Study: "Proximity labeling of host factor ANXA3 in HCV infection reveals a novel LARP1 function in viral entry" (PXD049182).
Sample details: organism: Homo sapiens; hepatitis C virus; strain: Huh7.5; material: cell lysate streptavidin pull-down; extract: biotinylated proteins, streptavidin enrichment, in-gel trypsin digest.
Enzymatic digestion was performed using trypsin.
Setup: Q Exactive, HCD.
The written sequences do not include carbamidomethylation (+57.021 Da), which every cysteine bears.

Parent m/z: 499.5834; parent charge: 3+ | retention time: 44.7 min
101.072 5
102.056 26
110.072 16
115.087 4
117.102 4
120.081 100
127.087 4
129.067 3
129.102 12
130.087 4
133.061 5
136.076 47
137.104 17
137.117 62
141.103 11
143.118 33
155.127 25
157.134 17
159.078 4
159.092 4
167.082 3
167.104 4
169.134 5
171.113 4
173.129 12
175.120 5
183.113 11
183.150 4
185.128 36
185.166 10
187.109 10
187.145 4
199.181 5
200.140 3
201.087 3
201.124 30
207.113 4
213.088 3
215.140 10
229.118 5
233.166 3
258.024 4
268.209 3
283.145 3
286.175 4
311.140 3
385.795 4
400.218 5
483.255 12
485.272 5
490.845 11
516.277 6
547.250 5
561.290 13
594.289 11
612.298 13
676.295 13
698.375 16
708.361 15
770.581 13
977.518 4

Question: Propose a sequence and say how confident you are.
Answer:
1. K[Label:13C(6)15N(2)]NFYFLEM[Oxidation]NTR[Label:13C(6)15N(4)] (confident, 99%)

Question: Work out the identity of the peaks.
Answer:
120.081  immonium F
136.076  immonium Y
185.128  y1
102.056  immonium E
708.361  b5
612.298  y5-CH4SO
561.290  b4
676.295  y5
483.255  y4-CH4SO
547.250  y4
400.218  y3
286.175  y2

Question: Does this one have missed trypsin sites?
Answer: No, none.

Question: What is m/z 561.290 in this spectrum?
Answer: The peak at m/z 561.290 comes from b4, that is, the first 4 residues (KNFY), charge 1+.

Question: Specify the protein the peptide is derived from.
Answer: Propionyl-CoA carboxylase alpha chain, mitochondrial (PCCA, P05165, Homo sapiens), residues 343 to 353.

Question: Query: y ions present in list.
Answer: y1, y2, y3, y4 and y5.